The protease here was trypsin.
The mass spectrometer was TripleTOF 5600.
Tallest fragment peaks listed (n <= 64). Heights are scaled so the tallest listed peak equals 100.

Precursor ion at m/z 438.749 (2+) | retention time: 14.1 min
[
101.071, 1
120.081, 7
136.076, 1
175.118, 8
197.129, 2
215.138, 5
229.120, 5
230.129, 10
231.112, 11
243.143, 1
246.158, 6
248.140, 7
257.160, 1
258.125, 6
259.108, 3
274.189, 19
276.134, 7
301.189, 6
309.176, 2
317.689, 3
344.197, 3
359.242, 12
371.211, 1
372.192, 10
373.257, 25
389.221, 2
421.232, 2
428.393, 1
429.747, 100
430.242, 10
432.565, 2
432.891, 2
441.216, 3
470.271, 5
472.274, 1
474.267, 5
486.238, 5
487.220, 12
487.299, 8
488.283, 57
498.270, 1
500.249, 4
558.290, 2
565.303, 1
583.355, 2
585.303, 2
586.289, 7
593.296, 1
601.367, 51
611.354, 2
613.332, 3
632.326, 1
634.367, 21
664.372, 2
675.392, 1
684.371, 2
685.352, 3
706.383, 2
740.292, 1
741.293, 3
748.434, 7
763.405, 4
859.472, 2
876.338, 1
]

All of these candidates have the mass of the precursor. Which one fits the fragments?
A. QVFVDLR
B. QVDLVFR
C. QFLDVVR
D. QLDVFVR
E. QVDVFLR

Option C, QFLDVVR.

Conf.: 99%
Assignments: 175.12 [y1] | 274.19 [y2] | 373.26 [y3] | 488.28 [y4] | 601.37 [y5] | 301.19 [y5++] | 748.43 [y6] | 276.13 [b2] | 389.22 [b3] | 257.16 [y2-NH3] | 470.27 [y4-H2O] | 583.36 [y5-H2O] | 258.13 [b2-H2O] | 259.11 [b2-NH3] | 371.21 [b3-H2O] | 372.19 [b3-NH3] | 486.24 [b4-H2O] | 487.22 [b4-NH3] | 585.30 [b5-H2O] | 586.29 [b5-NH3] | 684.37 [b6-H2O] | 685.35 [b6-NH3] | 101.07 [a1] | 248.14 [a2] | 429.75 [precursor-H2O++] | 430.24 [precursor-NH3++] | 229.12 [int. LD] | 120.08 [Imm-F]